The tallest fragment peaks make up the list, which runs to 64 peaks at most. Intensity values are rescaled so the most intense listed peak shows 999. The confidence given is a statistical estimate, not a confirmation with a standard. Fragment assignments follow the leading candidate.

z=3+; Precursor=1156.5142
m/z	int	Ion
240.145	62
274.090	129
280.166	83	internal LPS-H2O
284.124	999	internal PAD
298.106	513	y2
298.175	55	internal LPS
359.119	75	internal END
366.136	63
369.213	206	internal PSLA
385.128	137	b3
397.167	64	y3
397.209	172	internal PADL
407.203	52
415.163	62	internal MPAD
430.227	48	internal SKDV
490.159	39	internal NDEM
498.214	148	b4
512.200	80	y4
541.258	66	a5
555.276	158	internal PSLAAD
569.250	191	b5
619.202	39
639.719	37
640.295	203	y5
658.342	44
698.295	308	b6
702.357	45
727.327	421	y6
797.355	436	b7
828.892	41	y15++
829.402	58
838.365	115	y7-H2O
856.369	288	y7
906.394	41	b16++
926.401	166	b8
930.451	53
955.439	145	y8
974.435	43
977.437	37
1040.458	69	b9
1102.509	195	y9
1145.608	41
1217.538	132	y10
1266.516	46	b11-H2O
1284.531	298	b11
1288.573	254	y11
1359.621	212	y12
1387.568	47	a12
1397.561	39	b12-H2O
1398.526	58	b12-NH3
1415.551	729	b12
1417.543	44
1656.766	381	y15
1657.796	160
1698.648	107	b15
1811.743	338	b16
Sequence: SHC(cam)IAEVENDEMPADLPSLAADFVESKDVC(triox)K
Confidence: 0.90
Precursor mass error: -0.2 ppm
Intensity explained: 90%
Backbone bonds with an ion: 22 of 30
Protein match: Albumin (ALB, P02768)
Organism: Homo sapiens

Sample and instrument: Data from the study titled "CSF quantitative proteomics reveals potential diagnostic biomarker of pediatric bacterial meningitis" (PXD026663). The sample under study is from Homo sapiens. Experimental condition: material: cerebrospinal fluid. The protein sample was treated with trypsin for digestion. Instrument for these spectra: Q Exactive. Fragments with a clear isotope pattern were recalculated as singly charged ions.